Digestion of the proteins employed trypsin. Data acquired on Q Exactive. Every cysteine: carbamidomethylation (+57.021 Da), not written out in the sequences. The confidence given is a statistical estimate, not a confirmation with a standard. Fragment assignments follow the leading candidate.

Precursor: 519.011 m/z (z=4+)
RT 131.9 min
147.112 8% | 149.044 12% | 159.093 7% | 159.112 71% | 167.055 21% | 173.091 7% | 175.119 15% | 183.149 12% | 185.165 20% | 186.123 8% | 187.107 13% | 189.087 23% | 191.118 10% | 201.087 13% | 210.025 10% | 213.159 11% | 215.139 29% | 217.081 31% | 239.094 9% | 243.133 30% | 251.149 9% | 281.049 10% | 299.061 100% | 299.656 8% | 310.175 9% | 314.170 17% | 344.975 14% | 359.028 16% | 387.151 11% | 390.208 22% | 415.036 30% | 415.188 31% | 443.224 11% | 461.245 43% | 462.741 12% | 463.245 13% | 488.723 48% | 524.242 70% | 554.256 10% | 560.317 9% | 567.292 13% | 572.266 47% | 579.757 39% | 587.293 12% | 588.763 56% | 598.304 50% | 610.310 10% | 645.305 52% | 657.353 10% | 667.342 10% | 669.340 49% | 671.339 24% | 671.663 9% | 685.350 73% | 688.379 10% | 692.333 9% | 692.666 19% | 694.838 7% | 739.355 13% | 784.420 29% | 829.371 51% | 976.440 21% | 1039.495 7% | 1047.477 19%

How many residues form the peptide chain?
Length: 19 residues.

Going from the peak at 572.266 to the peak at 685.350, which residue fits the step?
It works out to 113.084, which fits leucine or isoleucine (L/I) (residue mass 113.084).

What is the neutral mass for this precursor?
Taking the proton mass 1.00728 off the m/z and then multiplying by 4 gives 2072.015 Da.

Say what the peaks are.
175.119 y1 +R | 390.208 y3 +SQ | 461.245 y4 +A | 598.304 y5 +H | 299.656 y5^2 | 669.340 y6 +A | 829.371 y7 +C | 415.188 y7^2 | 976.440 y8 +F | 488.723 y8^2 | 1047.477 y9 +A | 524.242 y9^2 | 588.763 y10^2 +E | 645.305 y11^2 +L | 694.838 y12^2 +V | 186.123 b2 +GK | 443.224 b5 +DAA | 572.266 b6 +E | 685.350 b7 +I | 784.420 b8 +V | 579.757 y10-H2O^2 | 554.256 b6-H2O | 667.342 b7-H2O | 657.353 a7 | 173.091 AE-CO internal | 185.165 IV-CO internal | 201.087 AE internal | 213.159 IV internal | 215.139 EI-CO internal | 243.133 EI internal | 314.170 AEI internal | 387.151 DAAE internal

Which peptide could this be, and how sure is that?
GKDAAEIVLEAFCAHASQR
Reliability: 99%
Other possibilities: nothing close

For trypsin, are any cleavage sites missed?
1 missed, following K2.

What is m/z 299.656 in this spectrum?
The peak at m/z 299.656 comes from y5^2, that is, the last 5 residues (HASQR), charge 2+.